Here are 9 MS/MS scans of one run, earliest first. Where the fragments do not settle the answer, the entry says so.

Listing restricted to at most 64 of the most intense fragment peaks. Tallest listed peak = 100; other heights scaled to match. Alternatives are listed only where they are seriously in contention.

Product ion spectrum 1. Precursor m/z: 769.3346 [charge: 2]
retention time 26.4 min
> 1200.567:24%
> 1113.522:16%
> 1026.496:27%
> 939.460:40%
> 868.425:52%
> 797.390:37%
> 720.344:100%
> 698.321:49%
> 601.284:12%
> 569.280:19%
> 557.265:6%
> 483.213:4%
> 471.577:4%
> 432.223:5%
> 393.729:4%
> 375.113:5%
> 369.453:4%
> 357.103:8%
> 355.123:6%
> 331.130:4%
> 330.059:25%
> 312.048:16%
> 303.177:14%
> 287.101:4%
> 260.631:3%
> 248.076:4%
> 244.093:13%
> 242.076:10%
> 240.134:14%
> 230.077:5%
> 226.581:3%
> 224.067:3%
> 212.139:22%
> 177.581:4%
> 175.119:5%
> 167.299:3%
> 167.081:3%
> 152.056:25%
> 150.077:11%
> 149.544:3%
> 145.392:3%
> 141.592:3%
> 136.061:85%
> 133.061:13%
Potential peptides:
1) AS(ph)VSSSAAVEHEQR | 0.95
Error: -1.5 ppm
Interpreted peaks:
- precursor-H3PO4²⁺, 720.344
- y7, 868.425
- y5, 698.321
- y8, 939.460
- y6, 797.390
- y9, 1026.496
- y11, 1200.567
- y4, 569.280
- y10, 1113.522
- y2, 303.177
- b3-H3PO4, 240.134
- y10²⁺, 557.265
- y3, 432.223
- y1, 175.119

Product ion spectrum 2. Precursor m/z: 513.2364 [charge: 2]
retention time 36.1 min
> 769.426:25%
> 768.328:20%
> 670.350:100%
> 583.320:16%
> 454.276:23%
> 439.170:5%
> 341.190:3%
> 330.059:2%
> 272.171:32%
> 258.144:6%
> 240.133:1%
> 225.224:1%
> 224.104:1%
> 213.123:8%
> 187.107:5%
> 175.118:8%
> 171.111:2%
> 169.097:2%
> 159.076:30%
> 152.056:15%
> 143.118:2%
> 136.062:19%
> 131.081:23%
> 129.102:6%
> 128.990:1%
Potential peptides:
1) SAVSELS(ph)PR | 0.99
Error: -0.8 ppm
Interpreted peaks:
- y6-H3PO4, 670.350
- y2, 272.171
- b2, 159.076
- y7-H3PO4, 769.426
- a2, 131.081
- y4-H3PO4, 454.276
- y6, 768.328
- y5-H3PO4, 583.320
- y1, 175.118
- b3, 258.144
- internal VS, 187.107
- y3, 439.170
- y3-H3PO4, 341.190
- internal AV-CO, 143.118
- internal VS-H2O, 169.097
- internal AV, 171.111
- b3-H2O, 240.133

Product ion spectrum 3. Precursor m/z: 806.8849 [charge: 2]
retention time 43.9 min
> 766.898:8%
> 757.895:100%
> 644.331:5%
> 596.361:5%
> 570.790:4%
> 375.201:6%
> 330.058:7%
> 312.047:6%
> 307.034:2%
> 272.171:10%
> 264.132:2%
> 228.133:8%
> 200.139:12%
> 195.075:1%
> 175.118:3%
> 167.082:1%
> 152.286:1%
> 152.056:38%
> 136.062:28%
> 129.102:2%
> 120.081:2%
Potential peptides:
1) NIFYSGPAS(ph)PARPR | 0.70
2) NIFYS(ph)GPASPARPR | 0.10
Same sequence; the site is what is uncertain.
Interpreted peaks (best match):
- precursor-H3PO4²⁺, 757.895
- a2, 200.139
- y2, 272.171
- b2, 228.133
- b3, 375.201
- y5, 596.361
- y12-H3PO4²⁺, 644.331
- y1, 175.118
- imm F, 120.081

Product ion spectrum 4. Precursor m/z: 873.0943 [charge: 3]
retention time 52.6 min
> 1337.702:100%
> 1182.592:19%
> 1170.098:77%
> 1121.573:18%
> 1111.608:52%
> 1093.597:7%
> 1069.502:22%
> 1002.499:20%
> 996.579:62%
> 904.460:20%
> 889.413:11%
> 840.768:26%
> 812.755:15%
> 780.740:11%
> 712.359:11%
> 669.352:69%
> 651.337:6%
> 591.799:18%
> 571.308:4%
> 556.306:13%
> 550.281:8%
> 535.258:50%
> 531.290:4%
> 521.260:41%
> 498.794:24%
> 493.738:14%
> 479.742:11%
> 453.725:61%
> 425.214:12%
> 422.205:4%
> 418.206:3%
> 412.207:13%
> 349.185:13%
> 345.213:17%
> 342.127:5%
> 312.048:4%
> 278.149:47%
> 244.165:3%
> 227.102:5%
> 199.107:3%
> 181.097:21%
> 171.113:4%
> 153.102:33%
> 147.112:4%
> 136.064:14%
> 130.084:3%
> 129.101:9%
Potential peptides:
1) TPPAS(ph)LYHGYLPEN(deam)GVLRPEPTK | 0.90
Error: -0.6 ppm
Interpreted peaks:
- y12, 1337.702
- y12²⁺, 669.352
- y9, 996.579
- b9-H3PO4²⁺, 453.725
- y10, 1111.608
- b10-H3PO4²⁺, 535.258
- b3-H2O, 278.149
- y9²⁺, 498.794
- b10-H3PO4, 1069.502
- b2-H2O, 181.097
- y16²⁺, 904.460
- b11-H3PO4, 1182.592
- b11-H3PO4²⁺, 591.799
- y3, 345.213
- y10²⁺, 556.306
- b4-H2O, 349.185
- b8-H3PO4²⁺, 425.214
- b7-H3PO4, 712.359
- y1-H2O, 129.101
- y10-H2O, 1093.597
- internal PE, 227.102
- internal PEN(deam), 342.127
- y1, 147.112
- y5, 571.308
- a2, 171.113
- b2, 199.107
- y1-NH3, 130.084

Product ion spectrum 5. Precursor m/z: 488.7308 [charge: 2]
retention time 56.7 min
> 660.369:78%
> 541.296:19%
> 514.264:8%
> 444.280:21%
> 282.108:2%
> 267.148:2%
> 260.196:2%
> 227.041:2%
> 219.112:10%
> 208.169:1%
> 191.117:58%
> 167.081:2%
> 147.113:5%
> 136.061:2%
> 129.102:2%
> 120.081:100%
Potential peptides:
1) AFFS(ph)PSLK | 0.99
Error: +0.4 ppm
Interpreted peaks:
- imm F, 120.081
- y6-H3PO4, 660.369
- a2, 191.117
- y4, 444.280
- b2, 219.112
- y1, 147.113
- y2, 260.196
- y1-H2O, 129.102

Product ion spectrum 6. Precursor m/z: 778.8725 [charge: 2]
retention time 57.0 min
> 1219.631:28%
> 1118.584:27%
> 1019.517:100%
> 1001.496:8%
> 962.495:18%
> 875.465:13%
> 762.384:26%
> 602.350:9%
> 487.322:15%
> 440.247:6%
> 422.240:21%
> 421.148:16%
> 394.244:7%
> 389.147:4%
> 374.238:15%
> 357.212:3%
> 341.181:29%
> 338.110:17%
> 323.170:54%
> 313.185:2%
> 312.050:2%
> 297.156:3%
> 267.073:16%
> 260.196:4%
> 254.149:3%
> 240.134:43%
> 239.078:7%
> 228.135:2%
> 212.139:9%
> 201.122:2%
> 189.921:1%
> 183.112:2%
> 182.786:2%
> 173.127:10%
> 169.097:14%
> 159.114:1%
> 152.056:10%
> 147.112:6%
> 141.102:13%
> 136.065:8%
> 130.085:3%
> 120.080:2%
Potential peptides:
1) S(ph)VATVGSIC(cam)DLNLK | 0.99
Error: -0.8 ppm
Interpreted peaks:
- y9, 1019.517
- b3-H3PO4, 240.134
- b4-H3PO4, 341.181
- y11, 1219.631
- y10, 1118.584
- y6, 762.384
- y8, 962.495
- b3, 338.110
- b4-H2O, 421.148
- b2, 267.073
- y3, 374.238
- y4, 487.322
- b2-H3PO4, 169.097
- y7, 875.465
- internal TV-CO, 173.127
- y5, 602.350
- a2, 239.078
- y1, 147.112
- b5-H3PO4, 440.247
- internal IC(cam)D, 389.147
- y2, 260.196
- y3-NH3, 357.212
- y1-NH3, 130.085
- internal TV, 201.122
- internal LN, 228.135
- internal TV-H2O, 183.112

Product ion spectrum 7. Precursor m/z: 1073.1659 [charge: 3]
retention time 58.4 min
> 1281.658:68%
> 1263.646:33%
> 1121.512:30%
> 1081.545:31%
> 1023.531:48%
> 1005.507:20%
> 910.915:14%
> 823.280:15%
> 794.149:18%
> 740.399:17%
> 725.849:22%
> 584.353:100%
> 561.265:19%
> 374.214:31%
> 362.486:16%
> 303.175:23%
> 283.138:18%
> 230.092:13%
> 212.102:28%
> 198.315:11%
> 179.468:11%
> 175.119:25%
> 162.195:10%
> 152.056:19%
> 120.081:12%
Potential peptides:
1) LSPSGHQNLFLSPNASPC(cam)TSPWSS(ph)PLAQR picked at isotope +1 | 0.65
2) LSPSGHQNLFLSPNASPC(cam)TSPWS(ph)SPLAQR picked at isotope +1 | 0.10
3) LSPSGHQNLFLSPN(deam)ASPC(cam)TSPWS(ph)SPLAQR | 0.10
Interpreted peaks (best match):
- y5, 584.353
- b12, 1281.658
- y9-H3PO4, 1023.531
- b12-H2O, 1263.646
- y3, 374.214
- b10, 1081.545
- y9, 1121.512
- internal PN, 212.102
- y1, 175.119
- y2, 303.175
- y9²⁺, 561.265
- internal PNA, 283.138
- y7-H3PO4, 740.399
- imm F, 120.081

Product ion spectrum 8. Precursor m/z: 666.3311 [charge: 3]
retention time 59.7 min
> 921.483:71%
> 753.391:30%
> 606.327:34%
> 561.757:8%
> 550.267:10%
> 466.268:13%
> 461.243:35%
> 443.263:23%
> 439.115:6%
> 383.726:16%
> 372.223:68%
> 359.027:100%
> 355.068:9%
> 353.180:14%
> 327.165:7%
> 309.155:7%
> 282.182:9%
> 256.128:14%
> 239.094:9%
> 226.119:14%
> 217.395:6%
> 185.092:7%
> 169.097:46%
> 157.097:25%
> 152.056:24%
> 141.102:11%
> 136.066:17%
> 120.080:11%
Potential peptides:
1) PSPAISVS(ph)VSAPAFYAPQK | 0.55
2) PSPAIS(ph)VSVSAPAFYAPQK | 0.20
3) PSPAISVSVS(ph)APAFYAPQK | 0.15
Same sequence; the site is what is uncertain.
Interpreted peaks (best match):
- y8, 921.483
- y3, 372.223
- internal PA, 169.097
- y8²⁺, 461.243
- y5, 606.327
- y6, 753.391
- a2, 157.097
- y4, 443.263
- internal PQ, 226.119
- internal SPA, 256.128
- b4, 353.180
- b5, 466.268
- imm F, 120.080
- internal PA-CO, 141.102
- internal PAFYA, 550.267
- internal PAI, 282.182
- b2, 185.092
- internal SAPA, 327.165

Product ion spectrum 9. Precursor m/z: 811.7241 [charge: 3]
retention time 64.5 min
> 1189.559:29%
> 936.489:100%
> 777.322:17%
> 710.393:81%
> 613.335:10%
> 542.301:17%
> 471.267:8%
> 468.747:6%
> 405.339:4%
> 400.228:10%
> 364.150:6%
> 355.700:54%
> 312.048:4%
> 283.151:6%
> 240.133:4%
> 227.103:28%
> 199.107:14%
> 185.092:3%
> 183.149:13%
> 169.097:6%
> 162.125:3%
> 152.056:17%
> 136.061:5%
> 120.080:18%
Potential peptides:
1) RGS(ph)GPEIFTFDPLPEPAAAPAGR | 0.90
Error: -0.9 ppm
Interpreted peaks:
- y10, 936.489
- y8, 710.393
- y8²⁺, 355.700
- b11-H3PO4, 1189.559
- internal PE, 227.103
- imm F, 120.080
- b7, 777.322
- y6, 542.301
- internal PE-CO, 199.107
- y7, 613.335
- y4, 400.228
- y5, 471.267
- b3-H3PO4, 283.151
- y10²⁺, 468.747
- internal PA, 169.097
- internal TFD, 364.150
- internal PAA, 240.133

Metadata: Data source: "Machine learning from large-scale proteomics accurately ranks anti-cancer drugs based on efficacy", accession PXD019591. The sample material stems from Homo sapiens. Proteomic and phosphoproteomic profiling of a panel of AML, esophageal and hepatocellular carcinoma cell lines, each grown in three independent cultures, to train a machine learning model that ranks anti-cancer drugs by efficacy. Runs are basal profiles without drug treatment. Sample conditions: material: cancer cell line. The digestion used trypsin. Source instrument: Q Exactive Plus.